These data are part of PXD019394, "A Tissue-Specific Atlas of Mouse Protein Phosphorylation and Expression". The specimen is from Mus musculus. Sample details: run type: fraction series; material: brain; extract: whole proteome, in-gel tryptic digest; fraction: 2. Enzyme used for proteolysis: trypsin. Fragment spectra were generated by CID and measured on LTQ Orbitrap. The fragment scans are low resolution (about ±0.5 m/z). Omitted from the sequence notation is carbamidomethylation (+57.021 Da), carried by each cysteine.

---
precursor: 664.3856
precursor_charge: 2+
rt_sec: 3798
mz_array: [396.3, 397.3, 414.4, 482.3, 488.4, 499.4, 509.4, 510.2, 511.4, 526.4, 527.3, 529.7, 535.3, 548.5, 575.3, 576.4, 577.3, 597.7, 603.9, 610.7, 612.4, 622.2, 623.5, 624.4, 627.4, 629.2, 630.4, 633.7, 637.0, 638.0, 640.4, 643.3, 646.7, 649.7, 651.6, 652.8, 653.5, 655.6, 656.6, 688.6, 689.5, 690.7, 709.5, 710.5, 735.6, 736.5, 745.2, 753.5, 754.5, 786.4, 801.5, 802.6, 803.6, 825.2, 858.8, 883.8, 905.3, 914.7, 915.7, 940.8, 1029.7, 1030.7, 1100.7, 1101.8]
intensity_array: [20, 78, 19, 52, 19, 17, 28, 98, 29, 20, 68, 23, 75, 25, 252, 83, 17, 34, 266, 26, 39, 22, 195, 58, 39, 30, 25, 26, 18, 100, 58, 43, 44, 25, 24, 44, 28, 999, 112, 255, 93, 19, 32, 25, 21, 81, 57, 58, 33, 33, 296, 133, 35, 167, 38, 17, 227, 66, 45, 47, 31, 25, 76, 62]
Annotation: [(575.3, "y5+"), (688.6, "y6+"), (801.5, "y7+"), (914.7, "y8+"), (1029.7, "y9+"), (1100.7, "y10+"), (527.3, "b5+"), (640.4, "b6+"), (753.5, "b7+"), (396.3, "b4-H2O+"), (397.3, "b4-NH3+"), (509.4, "b5-H2O+"), (510.2, "b5-NH3+"), (736.5, "b7-NH3+"), (612.4, "a6+"), (655.6, "precursor-H2O++"), (511.4, "b5-NH3+ isotope"), (576.4, "y5+ isotope"), (689.5, "y6+ isotope"), (754.5, "b7+ isotope"), (802.6, "y7+ isotope"), (915.7, "y8+ isotope"), (1030.7, "y9+ isotope"), (1101.8, "y10+ isotope")]
Rank 1: QVADIILPM[Oxidation]LAK
Est. probability: 99%
Alternative assignments: none
Modified residues: oxidation on M9 | Chemical formula: C60H106N14O17S | Matched intensity: 58% | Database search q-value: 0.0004 | Protein match: Huntingtin (Htt, P42859) | Position in protein: 1589-1600 | Taxon: Mus musculus | Order not fixed by the main ion series: Q1-V2, P8-K12